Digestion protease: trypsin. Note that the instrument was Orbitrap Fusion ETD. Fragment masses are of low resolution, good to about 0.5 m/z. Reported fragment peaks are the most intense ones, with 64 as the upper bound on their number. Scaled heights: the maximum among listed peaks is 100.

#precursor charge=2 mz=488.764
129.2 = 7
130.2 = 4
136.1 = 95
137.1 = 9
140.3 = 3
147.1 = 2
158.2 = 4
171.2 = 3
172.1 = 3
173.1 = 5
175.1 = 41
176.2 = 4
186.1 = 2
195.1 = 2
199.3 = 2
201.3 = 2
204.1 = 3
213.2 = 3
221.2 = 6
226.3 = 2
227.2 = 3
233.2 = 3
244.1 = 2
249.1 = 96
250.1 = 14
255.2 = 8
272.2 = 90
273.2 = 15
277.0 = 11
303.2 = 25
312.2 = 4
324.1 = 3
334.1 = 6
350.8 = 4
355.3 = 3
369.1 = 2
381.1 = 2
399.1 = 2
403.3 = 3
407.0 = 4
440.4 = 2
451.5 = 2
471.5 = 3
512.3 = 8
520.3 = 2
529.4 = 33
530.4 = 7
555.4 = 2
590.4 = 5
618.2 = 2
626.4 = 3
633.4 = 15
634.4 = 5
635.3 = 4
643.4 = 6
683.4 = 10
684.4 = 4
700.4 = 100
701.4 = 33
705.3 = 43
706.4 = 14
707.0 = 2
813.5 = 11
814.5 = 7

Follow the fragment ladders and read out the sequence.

Precursor at m/z 488.764 and 2+, hence neutral mass 975.513 Da.

y ions in order from the C-terminus, measured from water plus a proton (19.018):
y1 175.1: +156.1 = R
y2 303.2: +128.1 = K/Q
y4 529.4: +226.2 = maybe E + P, or L/I + L/I; order not shown
y5 643.4: +114.0 = N
y6 700.4: +57.0 = G
y7 813.5: +113.1 = L/I
MH+ - last y ion: 163.0 = Y

b ions in order from the N-terminus, measured from a proton (1.007):
b2 277.0: +276.0 = maybe E + F, or E + M(+15.99), or L/I + Y; order not shown
b3 334.1: +57.1 = G

Reading, N- to C-terminus: YLGN[226.2 Da](K/Q)R (unresolved stretches are given as masses). L = Leu or Ile.

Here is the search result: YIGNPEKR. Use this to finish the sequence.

PE accounts for the 226.2 gap (calc. 226.095).
Total: 975.514 Da calculated, 975.513 Da from the precursor.

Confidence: 99%
Explained peaks:
| m/z | ion |
|---|---|
| 700.4 | y6+ |
| 249.1 | a2+ |
| 175.1 | y1+ |
| 701.4 | y6+ isotope |
| 529.4 | y4+ |
| 303.2 | y2+ |
| 277.0 | b2+ |
| 813.5 | y7+ |
| 683.4 | y6-NH3+ |
| 512.3 | y4-NH3+ |
| 530.4 | y4+ isotope |
| 814.5 | y7+ isotope |
| 643.4 | y5+ |
| 334.1 | b3+ |
| 684.4 | y6-NH3+ isotope |
| 158.2 | y1-NH3+ |
| 626.4 | y5-NH3+ |